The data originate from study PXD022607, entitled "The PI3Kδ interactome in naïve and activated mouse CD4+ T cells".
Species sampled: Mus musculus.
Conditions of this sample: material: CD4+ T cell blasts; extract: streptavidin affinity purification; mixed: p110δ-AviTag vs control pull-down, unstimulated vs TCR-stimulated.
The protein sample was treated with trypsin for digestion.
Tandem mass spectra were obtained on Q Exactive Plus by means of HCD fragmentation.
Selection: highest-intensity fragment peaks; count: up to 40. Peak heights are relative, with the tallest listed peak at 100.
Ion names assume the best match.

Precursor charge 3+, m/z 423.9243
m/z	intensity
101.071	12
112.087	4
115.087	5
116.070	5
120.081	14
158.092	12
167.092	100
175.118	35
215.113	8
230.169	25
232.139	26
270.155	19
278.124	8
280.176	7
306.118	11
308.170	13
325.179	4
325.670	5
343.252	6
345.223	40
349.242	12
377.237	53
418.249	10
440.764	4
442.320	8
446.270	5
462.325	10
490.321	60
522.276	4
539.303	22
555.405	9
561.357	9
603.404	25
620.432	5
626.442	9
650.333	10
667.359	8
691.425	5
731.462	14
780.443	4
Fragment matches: 175.118 = y1; 232.139 = y2; 345.223 = y3; 539.303 = y4; 270.155 = y4^2+; 667.359 = y5; 780.443 = y6; 377.237 = b1; 490.321 = b2; 603.404 = b3; 731.462 = b4; 158.092 = y1-NH3; 215.113 = y2-NH3; 522.276 = y4-NH3; 650.333 = y5-NH3; 325.670 = y5-NH3^2+; 349.242 = a1; 462.325 = a2; 418.249 = precursor-NH3^3+; 280.176 = int(H[+57.0215]L-CO); 308.170 = int(H[+57.0215]L); 101.071 = Imm-Q; 112.087 = Imm-R-NH3; 120.081 = Imm-F; 230.169 = tag ion
Sequences that fit:
#1 [+229.1629]-FLLQH[+57.0215]LGR (very likely)
Precursor mass error: -3.6 ppm; Intensity explained: 70%; Protein match: Phosphatidylinositol 3-kinase regulatory subunit beta (Pik3r2, O08908); Species: Mus musculus; Measured neutral mass: 1268.751 Da